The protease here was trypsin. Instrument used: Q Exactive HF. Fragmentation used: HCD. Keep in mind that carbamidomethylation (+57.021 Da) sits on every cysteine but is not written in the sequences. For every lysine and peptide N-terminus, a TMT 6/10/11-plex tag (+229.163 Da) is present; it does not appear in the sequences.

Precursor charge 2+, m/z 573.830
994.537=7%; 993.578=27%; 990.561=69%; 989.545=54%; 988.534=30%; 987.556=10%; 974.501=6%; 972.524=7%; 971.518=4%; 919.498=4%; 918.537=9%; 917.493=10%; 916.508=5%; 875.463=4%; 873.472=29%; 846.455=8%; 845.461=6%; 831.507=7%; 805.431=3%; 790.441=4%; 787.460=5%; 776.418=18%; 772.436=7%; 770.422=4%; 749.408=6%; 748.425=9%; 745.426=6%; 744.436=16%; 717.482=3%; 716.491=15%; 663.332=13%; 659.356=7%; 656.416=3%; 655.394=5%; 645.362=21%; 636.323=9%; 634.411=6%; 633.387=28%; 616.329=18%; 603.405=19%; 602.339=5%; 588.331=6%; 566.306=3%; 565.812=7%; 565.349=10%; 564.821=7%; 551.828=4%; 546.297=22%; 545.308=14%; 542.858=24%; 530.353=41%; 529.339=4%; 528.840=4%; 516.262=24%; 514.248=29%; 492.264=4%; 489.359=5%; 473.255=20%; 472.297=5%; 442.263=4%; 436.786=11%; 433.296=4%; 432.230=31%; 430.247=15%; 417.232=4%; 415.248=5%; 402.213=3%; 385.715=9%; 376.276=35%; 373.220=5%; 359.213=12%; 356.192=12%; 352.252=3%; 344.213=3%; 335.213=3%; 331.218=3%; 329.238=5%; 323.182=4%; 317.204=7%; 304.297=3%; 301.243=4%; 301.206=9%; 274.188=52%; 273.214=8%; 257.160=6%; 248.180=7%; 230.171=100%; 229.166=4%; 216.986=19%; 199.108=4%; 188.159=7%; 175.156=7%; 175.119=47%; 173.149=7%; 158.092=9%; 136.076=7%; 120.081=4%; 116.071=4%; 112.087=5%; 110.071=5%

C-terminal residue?
Arginine, i.e. R.

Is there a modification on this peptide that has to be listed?
No, none to report.

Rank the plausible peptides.
ANMVVEVR
Confidence: firm
Lower-ranked matches: -

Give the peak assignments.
{"immonium R-NH3": 112.087, "y1-NH3": 158.092, "y1": 175.119, "intact tag": 230.171, "y2-NH3": 257.160, "a1": 273.214, "y2": 274.188, "b1": 301.206, "b2": 415.248, "b3": 546.297, "precursor-H2O²⁺": 564.821, "b4": 645.362, "b5": 744.436, "y7": 846.455, "b6": 873.472, "b7": 972.524}
Likely co-fragmented peptide: SDLGGIK (2+, m/z 574.36): y1 376.276, b2 432.230, y2 489.359, b4 602.339, y4 603.405, b5 659.356, y5 716.491